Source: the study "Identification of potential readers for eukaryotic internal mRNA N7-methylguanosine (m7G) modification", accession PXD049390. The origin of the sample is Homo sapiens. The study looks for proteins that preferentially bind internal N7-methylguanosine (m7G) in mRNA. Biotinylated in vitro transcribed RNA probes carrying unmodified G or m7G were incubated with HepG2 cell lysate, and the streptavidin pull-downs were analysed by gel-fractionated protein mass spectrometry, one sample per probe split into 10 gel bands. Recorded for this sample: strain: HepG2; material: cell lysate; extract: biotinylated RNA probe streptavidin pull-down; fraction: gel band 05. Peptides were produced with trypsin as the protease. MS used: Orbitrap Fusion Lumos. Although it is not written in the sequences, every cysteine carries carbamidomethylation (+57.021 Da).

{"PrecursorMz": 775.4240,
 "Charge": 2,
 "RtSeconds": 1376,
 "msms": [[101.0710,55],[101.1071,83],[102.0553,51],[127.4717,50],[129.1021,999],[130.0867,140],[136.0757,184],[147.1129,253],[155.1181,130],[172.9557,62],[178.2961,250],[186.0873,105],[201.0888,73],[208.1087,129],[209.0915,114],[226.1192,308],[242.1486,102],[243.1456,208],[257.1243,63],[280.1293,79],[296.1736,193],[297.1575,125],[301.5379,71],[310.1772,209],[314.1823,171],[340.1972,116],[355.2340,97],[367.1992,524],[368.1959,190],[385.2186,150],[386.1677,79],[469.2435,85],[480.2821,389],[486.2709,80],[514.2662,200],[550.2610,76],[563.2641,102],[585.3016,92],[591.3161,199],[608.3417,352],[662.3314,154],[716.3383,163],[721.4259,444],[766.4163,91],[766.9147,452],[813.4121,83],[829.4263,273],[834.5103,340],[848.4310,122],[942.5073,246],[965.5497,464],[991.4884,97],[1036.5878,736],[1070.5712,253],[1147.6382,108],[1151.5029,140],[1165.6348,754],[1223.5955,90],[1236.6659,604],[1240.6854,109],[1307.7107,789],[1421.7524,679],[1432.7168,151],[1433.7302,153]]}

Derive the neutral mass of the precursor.
Taking the proton mass 1.00728 off the m/z and then multiplying by 2 gives 1548.833 Da.

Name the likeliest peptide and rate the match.
KNAAEAMLLQLGYK 99%

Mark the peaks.
101.0710 -> immonium Q; 101.1071 -> a1; 102.0553 -> immonium E; 129.1021 -> y1-H2O; 130.0867 -> y1-NH3; 136.0757 -> immonium Y; 147.1129 -> y1; 186.0873 -> internal NA; 201.0888 -> internal AE; 226.1192 -> b2-NH3; 242.1486 -> internal LQ; 243.1456 -> b2; 257.1243 -> internal NAA; 296.1736 -> b3-H2O; 297.1575 -> b3-NH3; 310.1772 -> y2; 314.1823 -> b3; 355.2340 -> internal LLQ; 367.1992 -> y3; 368.1959 -> b4-NH3; 385.2186 -> b4; 386.1677 -> internal NAAE; 480.2821 -> y4; 486.2709 -> a5; 514.2662 -> b5; 585.3016 -> b6; 591.3161 -> y5-NH3; 608.3417 -> y5; 716.3383 -> b7; 721.4259 -> y6; 766.4163 -> parent-H2O++; 766.9147 -> parent-NH3++; 829.4263 -> b8; 834.5103 -> y7; 942.5073 -> b9; 965.5497 -> y8; 1036.5878 -> y9; 1070.5712 -> b10; 1165.6348 -> y10; 1236.6659 -> y11; 1240.6854 -> b12; 1307.7107 -> y12; 1421.7524 -> y13

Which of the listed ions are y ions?
y1, y2, y3, y4, y5, y6, y7, y8, y9, y10, y11, y12 and y13.

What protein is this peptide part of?
Double-stranded RNA-binding protein Staufen homolog 2 (STAU2, Q9NUL3), residues 363 to 376.

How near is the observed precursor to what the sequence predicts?
The theoretical m/z is 775.4240, which gives an error of 0.0 ppm.